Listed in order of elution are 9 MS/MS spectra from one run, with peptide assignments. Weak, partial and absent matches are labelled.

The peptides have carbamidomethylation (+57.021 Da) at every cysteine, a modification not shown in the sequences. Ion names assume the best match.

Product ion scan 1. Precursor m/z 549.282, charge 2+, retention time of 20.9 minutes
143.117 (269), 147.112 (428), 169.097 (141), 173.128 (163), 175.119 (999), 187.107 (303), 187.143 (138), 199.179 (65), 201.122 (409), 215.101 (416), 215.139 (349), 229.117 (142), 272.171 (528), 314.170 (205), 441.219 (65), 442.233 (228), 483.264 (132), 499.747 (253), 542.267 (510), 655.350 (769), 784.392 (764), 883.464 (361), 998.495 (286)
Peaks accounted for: 175.119 is y1 +R, 441.219 is y3 +HE, 542.267 is y4 +T, 655.350 is y5 +L, 784.392 is y6 +E, 883.464 is y7 +V, 442.233 is y7++, 998.495 is y8 +D, 499.747 is y8++, 215.101 is b2 +VD, 314.170 is b3 +V, 187.107 is a2, 187.143 is int LT-CO, 201.122 is int VE-CO, 215.139 is int LT, 229.117 is int VE
Shortlist: {"VDVELTHER": 0.99}
Modifications: none; Observed mass: 1096.549 Da

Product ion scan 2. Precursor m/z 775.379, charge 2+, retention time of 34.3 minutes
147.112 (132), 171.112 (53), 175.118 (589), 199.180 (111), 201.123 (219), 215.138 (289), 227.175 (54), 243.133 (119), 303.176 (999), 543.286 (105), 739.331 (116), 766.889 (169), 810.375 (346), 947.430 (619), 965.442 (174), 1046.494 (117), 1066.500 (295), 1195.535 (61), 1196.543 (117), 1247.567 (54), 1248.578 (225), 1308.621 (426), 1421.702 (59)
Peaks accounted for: 175.118 is y1 +R, 303.176 is y2 +Q, 739.331 is y6, 810.375 is y7 +A, 947.430 is y8 +H, 1046.494 is y9 +V, 1248.578 is y11 +TT, 171.112 is b2 +GL, 1247.567 is b12, 201.123 is int TV
Shortlist: {"GLMTTVHAYTGDQR": 0.99}
Modifications: none; Observed mass: 1548.743 Da

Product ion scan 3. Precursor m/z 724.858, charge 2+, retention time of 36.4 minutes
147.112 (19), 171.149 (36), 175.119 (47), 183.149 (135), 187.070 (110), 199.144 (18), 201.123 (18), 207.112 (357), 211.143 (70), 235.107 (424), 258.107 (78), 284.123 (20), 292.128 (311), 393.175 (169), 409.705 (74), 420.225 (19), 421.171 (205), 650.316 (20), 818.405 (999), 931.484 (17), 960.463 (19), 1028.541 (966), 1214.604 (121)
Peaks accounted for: 147.112 is y1 +K, 420.225 is y3 +CL, 650.316 is y5 +TE, 818.405 is y7 +PA, 409.705 is y7++, 931.484 is y8 +I, 1028.541 is y9 +P, 1214.604 is y11 +GE, 235.107 is b2 +YA, 292.128 is b3 +G, 421.171 is b4 +E, 207.112 is a2, 393.175 is a4, 183.149 is int PI-CO, 187.070 is int GE, 211.143 is int PI, 258.107 is int AGE, 284.123 is int GEP
Shortlist: {"YAGEPIPATECLK": 0.99}
Modifications: only the fixed ones; Observed mass: 1447.701 Da

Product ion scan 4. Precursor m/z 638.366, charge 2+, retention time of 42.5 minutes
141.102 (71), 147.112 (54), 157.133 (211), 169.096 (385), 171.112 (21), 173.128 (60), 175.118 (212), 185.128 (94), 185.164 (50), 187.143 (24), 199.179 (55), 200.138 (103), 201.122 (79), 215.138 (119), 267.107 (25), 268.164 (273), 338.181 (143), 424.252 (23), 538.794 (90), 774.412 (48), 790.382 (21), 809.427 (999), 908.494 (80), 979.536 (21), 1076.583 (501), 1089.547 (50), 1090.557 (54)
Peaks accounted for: 175.118 is y1 +R, 338.181 is y2 +Y, 809.427 is y7, 908.494 is y8 +V, 979.536 is y9 +A, 1076.583 is y10 +P, 538.794 is y10++, 200.138 is b2 +AK, 141.102 is int PA-CO, 169.096 is int PA, 171.112 is int AV, 268.164 is int PAV
Shortlist: {"AKPAVPFGGIYR": 0.99}
Modifications: none; Observed mass: 1274.717 Da

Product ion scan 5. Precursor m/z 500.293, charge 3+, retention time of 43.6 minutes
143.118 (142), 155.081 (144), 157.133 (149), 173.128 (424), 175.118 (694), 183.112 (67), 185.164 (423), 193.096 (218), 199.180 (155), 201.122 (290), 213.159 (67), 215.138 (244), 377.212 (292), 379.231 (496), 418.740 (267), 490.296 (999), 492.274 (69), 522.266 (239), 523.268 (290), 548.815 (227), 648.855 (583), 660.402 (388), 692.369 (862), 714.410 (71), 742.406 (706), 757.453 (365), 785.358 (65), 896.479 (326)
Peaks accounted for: 175.118 is y1 +R, 377.212 is y3 +TT, 490.296 is y4 +L, 660.402 is y6 +GI, 757.453 is y7 +P, 379.231 is y7++, 742.406 is b6, 896.479 is b8 +PG, 714.410 is a6, 155.081 is int PG, 215.138 is int LT
Shortlist: {"IRLETEPGILTTR": 0.99}
Modifications: none; Observed mass: 1497.857 Da

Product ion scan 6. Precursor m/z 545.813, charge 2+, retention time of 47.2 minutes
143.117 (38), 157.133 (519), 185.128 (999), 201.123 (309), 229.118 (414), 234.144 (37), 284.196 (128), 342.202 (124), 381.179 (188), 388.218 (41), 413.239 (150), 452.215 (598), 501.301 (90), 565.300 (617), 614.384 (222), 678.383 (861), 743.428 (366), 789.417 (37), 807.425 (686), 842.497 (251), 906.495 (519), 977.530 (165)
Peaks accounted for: 234.144 is y2 +SK, 381.179 is y3 +M(ox), 452.215 is y4 +A, 565.300 is y5 +L, 678.383 is y6 +L, 807.425 is y7 +E, 906.495 is y8 +V, 977.530 is y9 +A, 185.128 is b2 +LA, 284.196 is b3 +V, 413.239 is b4 +E, 388.218 is y4-CH4SO, 501.301 is y5-CH4SO, 614.384 is y6-CH4SO, 743.428 is y7-CH4SO, 789.417 is y7-H2O, 842.497 is y8-CH4SO, 157.133 is a2, 201.123 is int VE-CO, 229.118 is int VE, 342.202 is int VEL
Shortlist: {"LAVELLAM(ox)SK": 0.65, "IAVELLAM(ox)SK": 0.30}
Leucine and isoleucine cannot be told apart here.
Observed mass: 1089.611 Da

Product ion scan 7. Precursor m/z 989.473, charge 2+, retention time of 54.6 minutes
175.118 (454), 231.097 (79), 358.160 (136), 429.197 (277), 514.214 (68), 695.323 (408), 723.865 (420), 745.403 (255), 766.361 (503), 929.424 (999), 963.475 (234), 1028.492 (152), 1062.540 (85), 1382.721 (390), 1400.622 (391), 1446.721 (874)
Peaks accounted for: 175.118 is y1 +R, 745.403 is y7, 963.475 is y9 +M(ox)A, 1062.540 is y10 +V, 1446.721 is y13 +PTW, 723.865 is y13++, 231.097 is b2 +TE, 1382.721 is y13-CH4SO, 514.214 is b5-H2O
Shortlist: {"TEETAPTWVM(ox)APMVATAR": 0.90}
Modifications: oxidation on M10; Observed mass: 1976.931 Da

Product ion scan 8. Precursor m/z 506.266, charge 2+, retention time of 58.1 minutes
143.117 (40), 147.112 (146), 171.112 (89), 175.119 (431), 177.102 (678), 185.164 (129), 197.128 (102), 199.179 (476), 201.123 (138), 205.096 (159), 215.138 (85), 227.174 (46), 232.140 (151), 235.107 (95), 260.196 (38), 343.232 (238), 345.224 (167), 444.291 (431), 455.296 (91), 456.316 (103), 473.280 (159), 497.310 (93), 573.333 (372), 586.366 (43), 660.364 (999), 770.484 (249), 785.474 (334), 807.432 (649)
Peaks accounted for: 175.119 is y1 +R, 232.140 is y2 +G, 345.224 is y3 +I, 444.291 is y4 +V, 573.333 is y5 +E, 660.364 is y6 +S, 807.432 is y7 +F, 205.096 is b2 +GF, 177.102 is a2, 143.117 is int IG-CO, 171.112 is int IG, 235.107 is int FS
Shortlist: {"GFFSEVIGR": 0.99}
Modifications: none; Observed mass: 1010.517 Da

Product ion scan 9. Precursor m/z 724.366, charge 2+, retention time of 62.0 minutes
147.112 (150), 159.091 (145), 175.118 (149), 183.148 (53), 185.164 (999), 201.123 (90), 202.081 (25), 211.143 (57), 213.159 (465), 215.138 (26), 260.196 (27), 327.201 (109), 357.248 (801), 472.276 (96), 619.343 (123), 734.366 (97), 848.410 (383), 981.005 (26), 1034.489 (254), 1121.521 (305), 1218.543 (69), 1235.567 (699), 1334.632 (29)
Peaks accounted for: 147.112 is y1 +K, 260.196 is y2 +L, 357.248 is y3 +P, 472.276 is y4 +D, 619.343 is y5 +F, 734.366 is y6 +D, 848.410 is y7 +N, 1034.489 is y8 +W, 1121.521 is y9 +S, 1235.567 is y10 +N, 1334.632 is y11 +V, 213.159 is b2 +IV, 327.201 is b3 +N, 1218.543 is y10-NH3, 185.164 is a2, 183.148 is int PL-CO, 202.081 is int NS, 211.143 is int PL, 159.091 is Imm-W
Shortlist: {"IVNSWNDFDPLK": 0.99}
Modifications: none; Observed mass: 1446.717 Da

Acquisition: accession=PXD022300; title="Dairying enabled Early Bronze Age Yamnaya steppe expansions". Calculus decalcified in EDTA; proteins digested with trypsin by filter-aided sample preparation or SP3; C18 StageTip cleanup; nanoLC-MS/MS on a C18 HSS T3 column, data-dependent HCD on a Q Exactive HF or a Q Exactive. Sample details: organism: Homo sapiens; material: dental calculus (ancient). Digestion of the proteins employed trypsin. The instrument in this experiment was Q Exactive HF.